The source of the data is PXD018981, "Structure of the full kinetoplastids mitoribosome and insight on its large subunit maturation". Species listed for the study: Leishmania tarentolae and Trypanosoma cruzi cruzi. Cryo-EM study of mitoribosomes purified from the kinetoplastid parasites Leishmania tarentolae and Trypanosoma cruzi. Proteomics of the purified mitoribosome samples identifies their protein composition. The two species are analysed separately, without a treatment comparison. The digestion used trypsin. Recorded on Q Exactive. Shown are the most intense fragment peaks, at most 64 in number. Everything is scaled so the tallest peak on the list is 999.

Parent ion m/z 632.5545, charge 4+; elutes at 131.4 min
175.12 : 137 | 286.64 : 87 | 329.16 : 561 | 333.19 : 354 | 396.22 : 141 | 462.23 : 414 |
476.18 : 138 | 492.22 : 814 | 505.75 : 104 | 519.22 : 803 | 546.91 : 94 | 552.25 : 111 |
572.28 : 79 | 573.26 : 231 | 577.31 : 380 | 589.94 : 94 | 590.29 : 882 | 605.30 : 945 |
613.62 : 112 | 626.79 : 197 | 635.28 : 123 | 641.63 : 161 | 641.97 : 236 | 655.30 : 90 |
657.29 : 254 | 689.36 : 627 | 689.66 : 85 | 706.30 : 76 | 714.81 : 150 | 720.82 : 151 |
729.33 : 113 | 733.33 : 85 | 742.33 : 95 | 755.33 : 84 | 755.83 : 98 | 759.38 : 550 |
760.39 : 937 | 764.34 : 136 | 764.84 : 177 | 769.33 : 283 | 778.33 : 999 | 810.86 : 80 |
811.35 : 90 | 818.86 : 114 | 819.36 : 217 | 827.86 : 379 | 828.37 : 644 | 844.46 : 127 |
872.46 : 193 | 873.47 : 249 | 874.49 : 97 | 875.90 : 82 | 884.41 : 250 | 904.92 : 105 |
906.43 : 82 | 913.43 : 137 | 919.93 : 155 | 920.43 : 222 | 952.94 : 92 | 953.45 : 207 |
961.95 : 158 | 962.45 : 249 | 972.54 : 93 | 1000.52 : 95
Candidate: RGDYIPGLQVDGMDVLAVQEGTR with a calcium ion in place of two protons (+37.947 Da); the site is not settled
Conf.: fairly confident
Neutral mass: 2526.189 Da
Peak annotations: [(175.12, "y1"), (333.19, "y3"), (462.23, "y4"), (590.29, "y5"), (689.36, "y6"), (760.39, "y7"), (873.47, "y8"), (972.54, "y9"), (714.81, "y13++"), (764.34, "y14++"), (828.37, "y15++"), (913.43, "y17++"), (961.95, "y18++"), (329.16, "b3"), (492.22, "b4"), (605.30, "b5"), (759.38, "b7"), (872.46, "b8"), (1000.52, "b9"), (626.79, "b11++"), (655.30, "b12++"), (720.82, "b13++"), (778.33, "b14++"), (827.86, "b15++"), (884.41, "b16++"), (919.93, "b17++"), (572.28, "y5-H2O"), (573.26, "y5-NH3"), (286.64, "y5-H2O++"), (755.33, "y14-H2O++"), (755.83, "y14-NH3++"), (904.92, "y17-NH3++"), (952.94, "y18-H2O++"), (769.33, "b14-H2O++"), (818.86, "b15-H2O++"), (875.90, "b16-NH3++"), (577.31, "a5"), (396.22, "internal PGLQ"), (764.84, "y14++ isotope"), (819.36, "b15-H2O++ isotope"), (920.43, "b17++ isotope"), (953.45, "y18-H2O++ isotope"), (962.45, "y18++ isotope")]